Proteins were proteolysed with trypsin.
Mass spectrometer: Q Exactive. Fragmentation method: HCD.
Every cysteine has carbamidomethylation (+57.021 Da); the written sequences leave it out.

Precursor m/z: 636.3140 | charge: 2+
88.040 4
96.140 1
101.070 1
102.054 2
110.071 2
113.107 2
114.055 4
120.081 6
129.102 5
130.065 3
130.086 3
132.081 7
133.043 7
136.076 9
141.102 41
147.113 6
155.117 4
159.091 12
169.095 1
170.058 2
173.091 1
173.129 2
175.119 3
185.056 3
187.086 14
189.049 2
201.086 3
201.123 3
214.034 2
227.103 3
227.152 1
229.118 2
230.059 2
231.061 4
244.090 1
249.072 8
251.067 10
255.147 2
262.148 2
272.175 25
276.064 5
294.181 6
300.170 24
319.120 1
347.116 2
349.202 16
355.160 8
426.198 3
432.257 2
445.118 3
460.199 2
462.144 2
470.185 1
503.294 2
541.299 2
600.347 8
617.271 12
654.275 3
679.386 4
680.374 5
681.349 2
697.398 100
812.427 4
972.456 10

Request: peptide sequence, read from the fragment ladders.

With m/z 636.3140 and charge 2+, the precursor has a neutral mass of 1270.613 Da.

From a start of water plus a proton (19.018), the y ions read from the C-terminal end:
y1 175.119: +156.101 = R
y2 262.148: +87.029 = S
y4 432.257: +170.109 = a gap, perhaps A + V, or G + L/I
y5 503.294: +71.037 = A
y6 600.347: +97.053 = P
y7 697.398: +97.051 = P
y8 812.427: +115.029 = D
y9 972.456: +160.029 = C(+57.02)
Mass difference, last y ion to MH+: 299.16 = a gap, perhaps L/I + W

b series from the N-terminal end, starting value H+ (1.007):
b2 300.170: +299.163 = a gap, perhaps L/I + W
b3 460.199: +160.029 = C(+57.02)

Result: [299.163 Da]CDPPA[170.109 Da]SR, incomplete where a mass is shown.

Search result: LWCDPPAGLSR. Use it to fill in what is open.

LW accounts for the 299.163 gap (calc. 299.163).
GL accounts for the 170.109 gap (calc. 170.106).
The peptide's calculated mass is 1270.613 Da.

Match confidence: secure
Assignments: 88.040 D immonium; 133.043 C(cam) immonium; 141.102 internal PA-CO; 159.091 W immonium; 169.095 internal PA; 173.129 internal LS-CO; 175.119 y1; 201.123 internal LS; 262.148 y2; 272.175 a2; 276.064 internal CD; 300.170 b2; 319.120 internal WC-CO; 347.116 internal WC; 349.202 y7 2+; 432.257 y4; 460.199 b3; 462.144 internal WCD; 503.294 y5; 600.347 y6; 654.275 b5-H2O; 679.386 y7-H2O; 680.374 y7-NH3; 697.398 y7; 812.427 y8; 972.456 y9